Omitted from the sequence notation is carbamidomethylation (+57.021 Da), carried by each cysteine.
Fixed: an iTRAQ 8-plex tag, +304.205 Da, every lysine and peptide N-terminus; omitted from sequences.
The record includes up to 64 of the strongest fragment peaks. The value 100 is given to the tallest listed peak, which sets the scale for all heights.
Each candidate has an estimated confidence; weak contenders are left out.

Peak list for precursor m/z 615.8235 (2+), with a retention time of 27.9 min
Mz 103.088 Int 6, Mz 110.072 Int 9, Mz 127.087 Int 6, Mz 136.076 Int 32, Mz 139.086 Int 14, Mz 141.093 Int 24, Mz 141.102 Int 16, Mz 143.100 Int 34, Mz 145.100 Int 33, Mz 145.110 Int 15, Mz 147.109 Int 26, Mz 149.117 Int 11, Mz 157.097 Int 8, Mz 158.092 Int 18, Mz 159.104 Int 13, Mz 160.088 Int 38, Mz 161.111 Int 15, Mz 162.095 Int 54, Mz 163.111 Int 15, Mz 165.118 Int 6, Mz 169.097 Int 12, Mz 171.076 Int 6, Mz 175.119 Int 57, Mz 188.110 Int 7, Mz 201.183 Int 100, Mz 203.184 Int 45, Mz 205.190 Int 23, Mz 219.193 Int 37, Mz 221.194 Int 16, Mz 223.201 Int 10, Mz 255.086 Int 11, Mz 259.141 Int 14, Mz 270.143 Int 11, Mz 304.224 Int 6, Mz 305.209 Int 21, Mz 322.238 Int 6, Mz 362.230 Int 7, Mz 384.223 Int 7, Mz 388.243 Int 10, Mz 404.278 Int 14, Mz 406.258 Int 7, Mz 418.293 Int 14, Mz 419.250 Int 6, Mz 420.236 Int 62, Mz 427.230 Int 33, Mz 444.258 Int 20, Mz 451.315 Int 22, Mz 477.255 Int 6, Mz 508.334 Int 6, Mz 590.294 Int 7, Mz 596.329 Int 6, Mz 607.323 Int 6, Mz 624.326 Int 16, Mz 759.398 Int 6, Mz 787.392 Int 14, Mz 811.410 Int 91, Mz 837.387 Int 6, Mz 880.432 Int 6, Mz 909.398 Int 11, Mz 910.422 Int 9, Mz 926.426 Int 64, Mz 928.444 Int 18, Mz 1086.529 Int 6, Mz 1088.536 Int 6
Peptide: N[Deamidated]GFYPATR [confident, 99%]
PTMs: deamidation on N1; Mass error: -1.9 ppm; Share of listed intensity explained: 32%; Cleavages seen: 5 of 7; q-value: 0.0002; From protein: Complement factor H (CFH, P08603); Residues: 296-303; Taxon: Homo sapiens; Stretches of unproven order: P5-T7
Fragment ions:
175.119 y1 +R
444.258 y4 +PAT
607.323 y5 +Y
811.410 y7 +GF
420.236 b1 +N[Deamidated]
477.255 b2 +G
624.326 b3 +F
787.392 b4 +Y
158.092 y1-17
259.141 y2-17
427.230 y4-17
590.294 y5-17
596.329 a3
759.398 a4
270.143 int(PAT)
136.076 immonium Y

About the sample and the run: Taxonomy: Homo sapiens. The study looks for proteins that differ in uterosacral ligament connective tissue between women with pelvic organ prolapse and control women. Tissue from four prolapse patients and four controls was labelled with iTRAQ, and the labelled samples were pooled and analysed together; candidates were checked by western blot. Experimental condition: material: uterosacral ligament connective tissue. Cleaved with trypsin. Data were collected on Q Exactive.